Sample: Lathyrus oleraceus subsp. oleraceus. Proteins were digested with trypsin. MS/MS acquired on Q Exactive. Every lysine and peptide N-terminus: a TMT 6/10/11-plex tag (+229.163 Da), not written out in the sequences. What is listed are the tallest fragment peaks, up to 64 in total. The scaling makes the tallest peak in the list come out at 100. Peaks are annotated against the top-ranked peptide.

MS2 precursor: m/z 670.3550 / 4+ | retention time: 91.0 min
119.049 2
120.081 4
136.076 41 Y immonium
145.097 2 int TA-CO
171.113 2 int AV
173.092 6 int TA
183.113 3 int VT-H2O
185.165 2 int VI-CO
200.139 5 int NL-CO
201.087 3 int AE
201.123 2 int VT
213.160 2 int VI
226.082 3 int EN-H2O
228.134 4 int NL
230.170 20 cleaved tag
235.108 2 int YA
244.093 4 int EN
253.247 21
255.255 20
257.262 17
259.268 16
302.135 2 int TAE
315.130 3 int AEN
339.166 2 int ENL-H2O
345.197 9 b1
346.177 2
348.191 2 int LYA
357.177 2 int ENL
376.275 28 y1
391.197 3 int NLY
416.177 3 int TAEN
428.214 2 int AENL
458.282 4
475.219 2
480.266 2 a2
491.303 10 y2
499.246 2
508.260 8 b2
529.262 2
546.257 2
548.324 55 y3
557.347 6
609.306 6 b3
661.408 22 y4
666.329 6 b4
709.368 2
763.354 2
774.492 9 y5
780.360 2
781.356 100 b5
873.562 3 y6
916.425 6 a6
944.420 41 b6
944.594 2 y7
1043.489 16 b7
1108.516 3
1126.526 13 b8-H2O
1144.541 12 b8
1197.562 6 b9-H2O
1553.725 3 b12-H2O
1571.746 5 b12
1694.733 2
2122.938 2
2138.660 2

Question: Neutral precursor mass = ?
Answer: With 1.00728 as the proton mass, (m/z − 1.00728) × 4 = 2677.391 Da.

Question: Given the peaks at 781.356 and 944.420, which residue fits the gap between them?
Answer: It works out to 163.064, which fits tyrosine (Y) (residue mass 163.063).

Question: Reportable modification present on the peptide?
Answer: No, none.

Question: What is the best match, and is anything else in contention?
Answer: DYTGDYVTAENLYAVILGDK
Posterior probability: 99%

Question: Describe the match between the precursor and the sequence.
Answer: The expected m/z is 670.3546, making the error +0.6 ppm.